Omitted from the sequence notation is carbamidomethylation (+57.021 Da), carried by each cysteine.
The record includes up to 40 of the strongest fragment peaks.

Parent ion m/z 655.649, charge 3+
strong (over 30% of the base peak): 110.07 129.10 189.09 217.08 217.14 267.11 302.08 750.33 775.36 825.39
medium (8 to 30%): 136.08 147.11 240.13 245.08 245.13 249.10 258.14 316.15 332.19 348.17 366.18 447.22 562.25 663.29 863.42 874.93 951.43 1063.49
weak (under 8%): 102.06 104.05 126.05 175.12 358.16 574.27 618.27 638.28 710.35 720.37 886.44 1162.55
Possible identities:
* SEVTEEKVEALSTDDNAK, probability 0.99
Modified residues: none; Molecular formula: C80H133N21O36; Calculated mass: 1963.9222 Da; Intensity explained: 56%; Precursor neutral mass: 1963.925 Da; Stretches of unproven order: S1-E2, T4-E5, E6-K7, E9-L11, N16-A17
Identified fragments: 217.08 [b2], 189.09 [a2], 750.33 [y7], 825.39 [y15(2+)], 129.10 [y1-H2O], 874.93 [y16(2+)], 663.29 [y6], 316.15 [b3], 240.13 [internal EK-H2O], 447.22 [y4], 562.25 [y5], 147.11 [y1], 258.14 [internal EK], 1063.49 [y10], 332.19 [y3], 1162.55 [y11], 710.35 [y13(2+)], 102.06 [E immonium]

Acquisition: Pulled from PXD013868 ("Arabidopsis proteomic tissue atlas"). Sample species: Arabidopsis thaliana. Conditions of this sample: strain: Columbia-0; genotype: wild type. Proteolysis was carried out with trypsin. Instrument: Q Exactive HF; fragmentation: HCD.